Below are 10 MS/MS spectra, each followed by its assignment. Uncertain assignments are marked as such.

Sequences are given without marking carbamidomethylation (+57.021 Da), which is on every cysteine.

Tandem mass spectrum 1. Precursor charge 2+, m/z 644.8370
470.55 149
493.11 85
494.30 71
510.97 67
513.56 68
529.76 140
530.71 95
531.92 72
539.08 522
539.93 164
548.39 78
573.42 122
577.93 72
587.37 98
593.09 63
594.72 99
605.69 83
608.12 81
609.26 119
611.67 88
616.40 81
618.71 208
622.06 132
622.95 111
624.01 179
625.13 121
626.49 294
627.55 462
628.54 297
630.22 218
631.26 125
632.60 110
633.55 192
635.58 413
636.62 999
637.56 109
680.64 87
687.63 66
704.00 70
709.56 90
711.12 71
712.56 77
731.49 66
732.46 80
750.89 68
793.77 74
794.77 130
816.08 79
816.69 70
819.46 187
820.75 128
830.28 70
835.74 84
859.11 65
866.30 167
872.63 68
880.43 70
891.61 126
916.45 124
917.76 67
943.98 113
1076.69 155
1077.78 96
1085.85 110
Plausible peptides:
#1 VIWASNTQNAGK - long shot, 30%
Peaks accounted for:
470.55 149 b4
493.11 85 unassigned
494.30 71 unassigned
510.97 67 unassigned
513.56 68 unassigned
529.76 140 unassigned
530.71 95 unassigned
531.92 72 unassigned
539.08 522 y10++
539.93 164 unassigned
548.39 78 unassigned
573.42 122 unassigned
577.93 72 unassigned
587.37 98 unassigned
593.09 63 unassigned
594.72 99 unassigned
605.69 83 unassigned
608.12 81 unassigned
609.26 119 unassigned
611.67 88 unassigned
616.40 81 unassigned
618.71 208 unassigned
622.06 132 unassigned
622.95 111 unassigned
624.01 179 unassigned
625.13 121 unassigned
626.49 294 unassigned
627.55 462 unassigned
628.54 297 unassigned
630.22 218 unassigned
631.26 125 unassigned
632.60 110 unassigned
633.55 192 unassigned
635.58 413 parent-H2O++
636.62 999 unassigned
637.56 109 unassigned
680.64 87 unassigned
687.63 66 unassigned
704.00 70 unassigned
709.56 90 unassigned
711.12 71 unassigned
712.56 77 unassigned
731.49 66 unassigned
732.46 80 y7
750.89 68 unassigned
793.77 74 unassigned
794.77 130 unassigned
816.08 79 unassigned
816.69 70 unassigned
819.46 187 y8
820.75 128 unassigned
830.28 70 unassigned
835.74 84 unassigned
859.11 65 unassigned
866.30 167 unassigned
872.63 68 unassigned
880.43 70 unassigned
891.61 126 unassigned
916.45 124 unassigned
917.76 67 unassigned
943.98 113 unassigned
1076.69 155 y10
1077.78 96 y10 M+1
1085.85 110 b10

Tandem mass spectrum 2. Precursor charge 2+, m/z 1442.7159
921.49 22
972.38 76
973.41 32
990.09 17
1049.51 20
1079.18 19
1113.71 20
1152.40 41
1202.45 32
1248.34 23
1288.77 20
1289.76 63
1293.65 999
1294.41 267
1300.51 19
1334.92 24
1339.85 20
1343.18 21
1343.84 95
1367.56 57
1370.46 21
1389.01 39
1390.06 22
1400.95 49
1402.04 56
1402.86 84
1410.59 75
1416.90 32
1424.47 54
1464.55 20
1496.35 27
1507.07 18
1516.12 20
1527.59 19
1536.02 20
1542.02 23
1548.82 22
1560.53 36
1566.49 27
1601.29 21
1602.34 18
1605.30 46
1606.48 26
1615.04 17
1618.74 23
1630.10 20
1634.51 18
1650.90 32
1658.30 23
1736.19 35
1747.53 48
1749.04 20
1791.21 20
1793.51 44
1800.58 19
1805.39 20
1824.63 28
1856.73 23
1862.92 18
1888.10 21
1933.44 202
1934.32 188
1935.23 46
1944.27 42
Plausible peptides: not identified

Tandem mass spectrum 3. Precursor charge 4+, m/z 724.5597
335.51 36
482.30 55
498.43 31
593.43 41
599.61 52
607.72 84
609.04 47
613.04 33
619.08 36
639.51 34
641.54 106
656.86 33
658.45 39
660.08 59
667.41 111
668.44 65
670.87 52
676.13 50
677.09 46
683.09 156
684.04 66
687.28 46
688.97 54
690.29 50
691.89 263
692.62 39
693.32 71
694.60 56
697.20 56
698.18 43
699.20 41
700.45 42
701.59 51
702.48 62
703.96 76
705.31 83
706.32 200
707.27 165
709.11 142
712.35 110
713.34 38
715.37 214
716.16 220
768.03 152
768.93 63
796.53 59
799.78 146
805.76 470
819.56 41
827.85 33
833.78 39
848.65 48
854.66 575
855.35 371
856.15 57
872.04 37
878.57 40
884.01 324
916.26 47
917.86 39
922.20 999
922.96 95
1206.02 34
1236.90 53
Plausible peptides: no reliable match

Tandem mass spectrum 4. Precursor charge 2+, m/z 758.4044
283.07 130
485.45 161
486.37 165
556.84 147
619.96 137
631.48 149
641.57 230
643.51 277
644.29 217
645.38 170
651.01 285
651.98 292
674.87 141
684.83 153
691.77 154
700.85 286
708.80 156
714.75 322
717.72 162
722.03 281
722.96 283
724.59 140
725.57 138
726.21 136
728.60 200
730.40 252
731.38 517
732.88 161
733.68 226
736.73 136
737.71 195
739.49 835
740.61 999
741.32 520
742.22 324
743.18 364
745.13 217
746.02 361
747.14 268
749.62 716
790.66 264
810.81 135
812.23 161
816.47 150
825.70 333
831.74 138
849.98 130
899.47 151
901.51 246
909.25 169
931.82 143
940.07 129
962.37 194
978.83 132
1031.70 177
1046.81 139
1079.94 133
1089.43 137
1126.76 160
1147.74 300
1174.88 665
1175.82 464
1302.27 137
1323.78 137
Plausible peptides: not identified

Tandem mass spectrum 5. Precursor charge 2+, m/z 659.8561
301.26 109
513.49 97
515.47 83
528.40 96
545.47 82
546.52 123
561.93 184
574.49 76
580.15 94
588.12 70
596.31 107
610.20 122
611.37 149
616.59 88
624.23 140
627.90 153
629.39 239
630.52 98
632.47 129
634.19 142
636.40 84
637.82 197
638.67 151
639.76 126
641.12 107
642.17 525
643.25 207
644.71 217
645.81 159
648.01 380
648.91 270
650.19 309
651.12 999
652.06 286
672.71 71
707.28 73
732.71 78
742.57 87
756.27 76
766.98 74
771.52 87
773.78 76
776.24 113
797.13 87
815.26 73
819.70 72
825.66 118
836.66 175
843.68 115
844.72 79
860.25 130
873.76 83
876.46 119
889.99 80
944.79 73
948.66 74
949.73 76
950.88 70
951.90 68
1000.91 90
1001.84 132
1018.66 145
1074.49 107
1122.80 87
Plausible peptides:
#1 GPYGTTLTVQPGK - very likely, 85%
Explained intensity: 24%
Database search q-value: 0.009
Peaks accounted for:
301.26 109 y3
513.49 97 unassigned
515.47 83 unassigned
528.40 96 y5
545.47 82 unassigned
546.52 123 unassigned
561.93 184 unassigned
574.49 76 unassigned
580.15 94 unassigned
588.12 70 unassigned
596.31 107 unassigned
610.20 122 unassigned
611.37 149 unassigned
616.59 88 unassigned
624.23 140 unassigned
627.90 153 unassigned
629.39 239 y6
630.52 98 y6 M+1
632.47 129 unassigned
634.19 142 unassigned
636.40 84 unassigned
637.82 197 unassigned
638.67 151 unassigned
639.76 126 unassigned
641.12 107 unassigned
642.17 525 unassigned
643.25 207 unassigned
644.71 217 unassigned
645.81 159 unassigned
648.01 380 unassigned
648.91 270 unassigned
650.19 309 unassigned
651.12 999 parent-H2O++
652.06 286 unassigned
672.71 71 unassigned
707.28 73 unassigned
732.71 78 unassigned
742.57 87 y7
756.27 76 unassigned
766.98 74 unassigned
771.52 87 unassigned
773.78 76 unassigned
776.24 113 unassigned
797.13 87 unassigned
815.26 73 unassigned
819.70 72 unassigned
825.66 118 unassigned
836.66 175 unassigned
843.68 115 y8
844.72 79 y8 M+1
860.25 130 unassigned
873.76 83 unassigned
876.46 119 unassigned
889.99 80 unassigned
944.79 73 y9
948.66 74 unassigned
949.73 76 unassigned
950.88 70 unassigned
951.90 68 unassigned
1000.91 90 unassigned
1001.84 132 y10
1018.66 145 b10
1074.49 107 unassigned
1122.80 87 unassigned

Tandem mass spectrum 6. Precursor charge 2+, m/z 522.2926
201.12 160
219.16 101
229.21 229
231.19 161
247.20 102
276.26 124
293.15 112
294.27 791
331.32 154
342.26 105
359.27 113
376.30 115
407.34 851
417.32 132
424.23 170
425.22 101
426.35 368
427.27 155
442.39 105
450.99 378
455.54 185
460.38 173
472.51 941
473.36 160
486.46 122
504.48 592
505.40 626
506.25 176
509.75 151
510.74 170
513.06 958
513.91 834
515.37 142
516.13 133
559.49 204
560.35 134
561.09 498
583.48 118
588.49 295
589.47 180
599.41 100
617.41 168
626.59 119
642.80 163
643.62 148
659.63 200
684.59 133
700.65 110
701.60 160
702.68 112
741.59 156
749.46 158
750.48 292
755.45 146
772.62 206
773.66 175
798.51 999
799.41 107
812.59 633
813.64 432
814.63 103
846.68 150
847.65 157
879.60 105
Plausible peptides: unknown

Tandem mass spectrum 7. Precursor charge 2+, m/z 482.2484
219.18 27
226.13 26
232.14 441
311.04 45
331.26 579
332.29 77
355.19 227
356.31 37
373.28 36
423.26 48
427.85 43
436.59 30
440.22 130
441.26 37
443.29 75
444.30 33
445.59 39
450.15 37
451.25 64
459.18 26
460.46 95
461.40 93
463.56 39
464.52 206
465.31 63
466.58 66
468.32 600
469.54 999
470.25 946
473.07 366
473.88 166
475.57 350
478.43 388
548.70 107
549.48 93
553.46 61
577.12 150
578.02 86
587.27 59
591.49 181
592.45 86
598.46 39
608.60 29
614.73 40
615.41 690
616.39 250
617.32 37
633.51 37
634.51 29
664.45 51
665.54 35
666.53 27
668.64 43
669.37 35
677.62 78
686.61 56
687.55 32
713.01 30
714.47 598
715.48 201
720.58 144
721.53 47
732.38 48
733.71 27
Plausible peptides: no confident match

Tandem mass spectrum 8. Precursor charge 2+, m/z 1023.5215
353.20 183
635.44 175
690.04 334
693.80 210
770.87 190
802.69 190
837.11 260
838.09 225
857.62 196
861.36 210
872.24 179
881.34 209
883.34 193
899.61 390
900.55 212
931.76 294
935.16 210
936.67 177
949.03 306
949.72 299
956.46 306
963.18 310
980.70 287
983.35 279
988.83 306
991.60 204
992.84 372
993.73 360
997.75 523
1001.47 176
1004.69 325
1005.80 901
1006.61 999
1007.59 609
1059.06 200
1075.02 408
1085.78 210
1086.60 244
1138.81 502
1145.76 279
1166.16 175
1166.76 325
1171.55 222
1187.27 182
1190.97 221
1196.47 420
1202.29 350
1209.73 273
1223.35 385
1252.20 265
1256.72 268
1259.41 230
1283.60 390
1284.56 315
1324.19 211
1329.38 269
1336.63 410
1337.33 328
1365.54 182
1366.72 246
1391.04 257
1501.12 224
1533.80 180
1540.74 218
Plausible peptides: no reliable match

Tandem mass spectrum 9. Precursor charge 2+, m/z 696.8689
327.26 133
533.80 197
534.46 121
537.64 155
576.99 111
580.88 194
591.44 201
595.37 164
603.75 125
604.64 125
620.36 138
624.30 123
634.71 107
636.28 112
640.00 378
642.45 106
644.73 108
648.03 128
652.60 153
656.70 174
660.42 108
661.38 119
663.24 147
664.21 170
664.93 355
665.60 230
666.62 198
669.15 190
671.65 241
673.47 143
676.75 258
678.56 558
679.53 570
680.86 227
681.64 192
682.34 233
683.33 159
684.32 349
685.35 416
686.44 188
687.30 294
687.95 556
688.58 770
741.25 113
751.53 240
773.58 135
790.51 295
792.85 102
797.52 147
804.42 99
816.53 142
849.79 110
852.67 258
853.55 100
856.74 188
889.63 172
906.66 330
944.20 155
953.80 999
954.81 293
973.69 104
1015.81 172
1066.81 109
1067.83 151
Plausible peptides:
#1 NPDIPVHVNLM[Oxidation]K - likely, 80%
Peaks accounted for:
327.26 133 b3
533.80 197 unassigned
534.46 121 unassigned
537.64 155 unassigned
576.99 111 unassigned
580.88 194 unassigned
591.44 201 y10++
595.37 164 unassigned
603.75 125 unassigned
604.64 125 unassigned
620.36 138 y5
624.30 123 unassigned
634.71 107 unassigned
636.28 112 b6
640.00 378 y11++
642.45 106 unassigned
644.73 108 unassigned
648.03 128 unassigned
652.60 153 unassigned
656.70 174 unassigned
660.42 108 unassigned
661.38 119 unassigned
663.24 147 unassigned
664.21 170 unassigned
664.93 355 unassigned
665.60 230 unassigned
666.62 198 unassigned
669.15 190 unassigned
671.65 241 unassigned
673.47 143 unassigned
676.75 258 unassigned
678.56 558 unassigned
679.53 570 unassigned
680.86 227 unassigned
681.64 192 unassigned
682.34 233 unassigned
683.33 159 unassigned
684.32 349 unassigned
685.35 416 unassigned
686.44 188 unassigned
687.30 294 unassigned
687.95 556 parent-H2O++
688.58 770 unassigned
741.25 113 unassigned
751.53 240 unassigned
773.58 135 b7
790.51 295 unassigned
792.85 102 unassigned
797.52 147 unassigned
804.42 99 unassigned
816.53 142 unassigned
849.79 110 unassigned
852.67 258 unassigned
853.55 100 unassigned
856.74 188 unassigned
889.63 172 unassigned
906.66 330 unassigned
944.20 155 unassigned
953.80 999 y8
954.81 293 y8 M+1
973.69 104 unassigned
1015.81 172 unassigned
1066.81 109 y9
1067.83 151 unassigned

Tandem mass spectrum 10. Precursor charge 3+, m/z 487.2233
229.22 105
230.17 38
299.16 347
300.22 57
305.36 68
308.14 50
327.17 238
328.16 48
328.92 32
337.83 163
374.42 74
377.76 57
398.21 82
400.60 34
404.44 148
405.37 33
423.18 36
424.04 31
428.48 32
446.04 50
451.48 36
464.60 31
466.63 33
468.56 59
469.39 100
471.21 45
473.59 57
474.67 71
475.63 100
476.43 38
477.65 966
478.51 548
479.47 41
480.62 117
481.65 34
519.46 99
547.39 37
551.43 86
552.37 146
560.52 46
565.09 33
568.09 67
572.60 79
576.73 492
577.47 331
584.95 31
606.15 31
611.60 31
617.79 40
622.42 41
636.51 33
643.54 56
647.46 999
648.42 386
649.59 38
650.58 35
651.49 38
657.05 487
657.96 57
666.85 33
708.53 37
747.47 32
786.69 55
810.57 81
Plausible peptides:
#1 FCDFTDNKDGLK - toss-up, 55%
Peaks accounted for:
229.22 105 unassigned
230.17 38 unassigned
299.16 347 y3-H2O
300.22 57 unassigned
305.36 68 unassigned
308.14 50 b2
327.17 238 unassigned
328.16 48 unassigned
328.92 32 unassigned
337.83 163 y6++
374.42 74 unassigned
377.76 57 unassigned
398.21 82 unassigned
400.60 34 unassigned
404.44 148 unassigned
405.37 33 unassigned
423.18 36 b3
424.04 31 unassigned
428.48 32 unassigned
446.04 50 unassigned
451.48 36 unassigned
464.60 31 unassigned
466.63 33 unassigned
468.56 59 unassigned
469.39 100 unassigned
471.21 45 unassigned
473.59 57 unassigned
474.67 71 unassigned
475.63 100 unassigned
476.43 38 unassigned
477.65 966 unassigned
478.51 548 unassigned
479.47 41 unassigned
480.62 117 unassigned
481.65 34 unassigned
519.46 99 y9++
547.39 37 unassigned
551.43 86 unassigned
552.37 146 unassigned
560.52 46 unassigned
565.09 33 unassigned
568.09 67 unassigned
572.60 79 unassigned
576.73 492 y10++
577.47 331 unassigned
584.95 31 unassigned
606.15 31 unassigned
611.60 31 unassigned
617.79 40 unassigned
622.42 41 unassigned
636.51 33 unassigned
643.54 56 unassigned
647.46 999 unassigned
648.42 386 unassigned
649.59 38 unassigned
650.58 35 unassigned
651.49 38 unassigned
657.05 487 y11++
657.96 57 unassigned
666.85 33 unassigned
708.53 37 unassigned
747.47 32 unassigned
786.69 55 unassigned
810.57 81 unassigned

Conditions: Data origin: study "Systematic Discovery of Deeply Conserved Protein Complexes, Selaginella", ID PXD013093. Sample species: Selaginella moellendorffii. The protease used was trypsin. The data come from Orbitrap Fusion Lumos. Fragment masses are of low resolution, good to about 0.5 m/z.